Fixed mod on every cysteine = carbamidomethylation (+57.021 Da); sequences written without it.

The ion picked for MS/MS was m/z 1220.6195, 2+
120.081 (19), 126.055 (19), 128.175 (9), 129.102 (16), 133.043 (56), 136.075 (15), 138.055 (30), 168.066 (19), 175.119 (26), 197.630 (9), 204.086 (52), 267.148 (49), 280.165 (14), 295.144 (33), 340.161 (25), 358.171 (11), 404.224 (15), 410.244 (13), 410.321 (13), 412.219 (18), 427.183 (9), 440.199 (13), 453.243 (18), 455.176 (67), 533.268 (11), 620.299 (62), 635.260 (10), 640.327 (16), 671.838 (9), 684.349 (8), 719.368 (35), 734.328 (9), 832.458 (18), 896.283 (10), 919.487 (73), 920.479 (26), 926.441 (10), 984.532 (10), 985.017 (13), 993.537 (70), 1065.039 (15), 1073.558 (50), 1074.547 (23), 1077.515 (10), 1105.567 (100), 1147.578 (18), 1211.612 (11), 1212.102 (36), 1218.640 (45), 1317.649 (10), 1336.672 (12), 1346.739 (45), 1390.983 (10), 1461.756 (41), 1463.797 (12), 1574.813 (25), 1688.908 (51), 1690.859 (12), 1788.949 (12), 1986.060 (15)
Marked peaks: 175.12 [y1 +R], 404.22 [y3 +QT], 533.27 [y4 +E], 620.30 [y5 +S], 719.37 [y6 +V], 832.46 [y7 +L], 919.49 [y8 +S], 1105.57 [y9 +W], 1218.64 [y10 +L], 1346.74 [y11 +K], 1461.76 [y12 +D], 1688.91 [y14 +NL], 1986.06 [y17 +PTV], 993.54 [y17^2], 1073.56 [y18^2 +C], 295.14 [b2 +FF], 455.18 [b3 +C], 984.53 [y17-H2O^2], 985.02 [y17-NH3^2], 1065.04 [y18-NH3^2], 635.26 [b5-H2O], 734.33 [b6-H2O], 1317.65 [b11-H2O], 267.15 [a2], 427.18 [a3], 1211.61 [prec-H2O^2], 1212.10 [prec-NH3^2], 412.22 [internal-PTVN], 640.33 [internal-PTVNLD], 120.08 [imm F], 133.04 [imm C(cam)]
Suggested sequence: FFCPTVNLDKLWSLVSEQTR (almost certain)
Formula: C111H170N28O32S; Calculated monoisotopic mass: 2439.2257 Da; Error: -0.5 ppm; Bonds covered: 14 of 19; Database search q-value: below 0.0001; Protein match: Large ribosomal subunit protein uL15 (DPMN_008500, A0A9D4RZA9); Residues: 68-87; Observed mass: 2439.224 Da; Stretches of unproven order: P4-V6, N7-L8, Q18-T19

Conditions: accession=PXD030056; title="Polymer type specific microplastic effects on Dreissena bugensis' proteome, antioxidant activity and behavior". The analysed material came from Dreissena rostriformis bugensis. Experimental condition: material: digestive gland. The peptides come from proteins digested with trypsin. MS used: Q Exactive HF-X.